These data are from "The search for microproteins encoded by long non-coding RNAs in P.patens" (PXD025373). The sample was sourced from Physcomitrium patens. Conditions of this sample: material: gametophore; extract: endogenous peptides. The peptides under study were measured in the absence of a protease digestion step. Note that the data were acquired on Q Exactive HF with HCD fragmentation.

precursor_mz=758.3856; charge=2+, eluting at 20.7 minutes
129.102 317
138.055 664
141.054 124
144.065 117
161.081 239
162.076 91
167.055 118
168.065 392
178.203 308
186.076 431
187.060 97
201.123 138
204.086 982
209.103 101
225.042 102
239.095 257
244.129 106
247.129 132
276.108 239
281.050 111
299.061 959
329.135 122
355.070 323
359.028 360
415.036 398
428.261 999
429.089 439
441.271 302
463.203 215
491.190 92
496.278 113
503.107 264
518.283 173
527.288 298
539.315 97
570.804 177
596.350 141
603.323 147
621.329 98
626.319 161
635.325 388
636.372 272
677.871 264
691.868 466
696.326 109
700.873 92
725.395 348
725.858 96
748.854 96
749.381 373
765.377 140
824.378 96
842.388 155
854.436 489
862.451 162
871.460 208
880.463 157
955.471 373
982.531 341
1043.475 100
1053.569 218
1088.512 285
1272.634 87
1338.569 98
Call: SRAIPAEEKASELD
Estimated probability: 0.99
Other candidates: none
Mods: none | Mass error: -0.7 ppm | Bond coverage: 10 of 13 | Protein match: Uncharacterized protein (LOC112291213, A0A2K1JGM8) | Position in protein: 210-223 | Taxon: Physcomitrium patens | Neutral mass: 1514.757 Da
What each peak is:
129.102 317 n/a
138.055 664 n/a
141.054 124 n/a
144.065 117 n/a
161.081 239 n/a
162.076 91 n/a
167.055 118 n/a
168.065 392 n/a
178.203 308 n/a
186.076 431 n/a
187.060 97 n/a
201.123 138 n/a
204.086 982 n/a
209.103 101 n/a
225.042 102 n/a
239.095 257 n/a
244.129 106 n/a
247.129 132 y2
276.108 239 n/a
281.050 111 n/a
299.061 959 n/a
329.135 122 n/a
355.070 323 n/a
359.028 360 n/a
415.036 398 n/a
428.261 999 b4
429.089 439 n/a
441.271 302 n/a
463.203 215 y4
491.190 92 n/a
496.278 113 n/a
503.107 264 n/a
518.283 173 b10-H2O(2+)
527.288 298 b10(2+)
539.315 97 n/a
570.804 177 b11(2+)
596.350 141 b6
603.323 147 n/a
621.329 98 n/a
626.319 161 b12-H2O(2+)
635.325 388 b12(2+)
636.372 272 n/a
677.871 264 n/a
691.868 466 b13(2+)
696.326 109 n/a
700.873 92 n/a
725.395 348 b7
725.858 96 n/a
748.854 96 n/a
749.381 373 precursor-H2O(2+)
765.377 140 n/a
824.378 96 n/a
842.388 155 n/a
854.436 489 b8
862.451 162 n/a
871.460 208 n/a
880.463 157 n/a
955.471 373 n/a
982.531 341 b9
1043.475 100 n/a
1053.569 218 b10
1088.512 285 y10
1272.634 87 y12
1338.569 98 n/a